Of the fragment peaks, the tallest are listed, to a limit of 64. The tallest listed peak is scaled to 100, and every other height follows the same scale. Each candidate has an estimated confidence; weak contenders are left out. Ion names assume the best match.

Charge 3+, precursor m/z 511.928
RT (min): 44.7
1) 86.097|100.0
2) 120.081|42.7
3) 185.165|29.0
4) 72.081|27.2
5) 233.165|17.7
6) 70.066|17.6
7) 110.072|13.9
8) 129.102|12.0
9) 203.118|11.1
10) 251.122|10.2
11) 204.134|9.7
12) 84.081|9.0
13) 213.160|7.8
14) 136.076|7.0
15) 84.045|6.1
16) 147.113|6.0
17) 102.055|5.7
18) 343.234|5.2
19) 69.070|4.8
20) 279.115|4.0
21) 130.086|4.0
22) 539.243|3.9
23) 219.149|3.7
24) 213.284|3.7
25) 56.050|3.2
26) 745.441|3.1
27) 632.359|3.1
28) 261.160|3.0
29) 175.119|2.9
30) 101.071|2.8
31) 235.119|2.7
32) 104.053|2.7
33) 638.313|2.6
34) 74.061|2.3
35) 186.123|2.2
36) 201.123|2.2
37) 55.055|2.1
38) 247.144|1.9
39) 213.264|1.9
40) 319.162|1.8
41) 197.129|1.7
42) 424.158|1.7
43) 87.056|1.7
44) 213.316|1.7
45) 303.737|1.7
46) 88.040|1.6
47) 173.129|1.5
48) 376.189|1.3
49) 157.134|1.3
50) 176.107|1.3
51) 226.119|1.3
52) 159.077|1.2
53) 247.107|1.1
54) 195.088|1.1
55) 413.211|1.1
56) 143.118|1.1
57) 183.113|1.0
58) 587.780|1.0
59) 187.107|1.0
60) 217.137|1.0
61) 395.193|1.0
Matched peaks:
m/z 147.11: y1 +K
m/z 74.06: y1^2+
m/z 204.13: y2 +G
m/z 319.16: y3 +D
m/z 539.24: y5 +GY
m/z 638.31: y6 +V
m/z 587.78: y11^2+
m/z 213.16: b2 +IV
m/z 129.10: y1-H2O
m/z 130.09: y1-NH3
m/z 186.12: y2-H2O
m/z 187.11: y2-NH3
m/z 185.17: a2
m/z 195.09: int(GH)
m/z 219.15: int(VF-CO)
m/z 233.17: int(FI-CO)
m/z 247.14: int(VF)
m/z 261.16: int(FI)
m/z 376.19: int(FID)
m/z 424.16: int(DNGH)
m/z 72.08: immonium V
m/z 84.08: immonium K-NH3
m/z 86.10: immonium L/I
m/z 87.06: immonium N
m/z 88.04: immonium D
m/z 110.07: immonium H
m/z 120.08: immonium F
m/z 136.08: immonium Y
Sequence: IVFIDNGHVGYDGK - 0.99
Molecular formula: C70H104N18O21 | Theoretical neutral mass: 1532.7623 Da | Share of listed intensity explained: 74% | Bond coverage: 7 of 13 | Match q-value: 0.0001 | Organism: Fructobacillus tropaeoli

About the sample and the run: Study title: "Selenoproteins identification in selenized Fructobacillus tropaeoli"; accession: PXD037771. Sample origin: Fructobacillus tropaeoli. Recorded for this sample: strain: CRL 2034; material: cell-free extract; medium: MRSf; time: 24 h growth; extract: size-exclusion chromatography selenium peak fraction, trypsin digest. Proteins were cut into peptides with trypsin. Fragmentation by HCD; spectra measured on Q Exactive HF.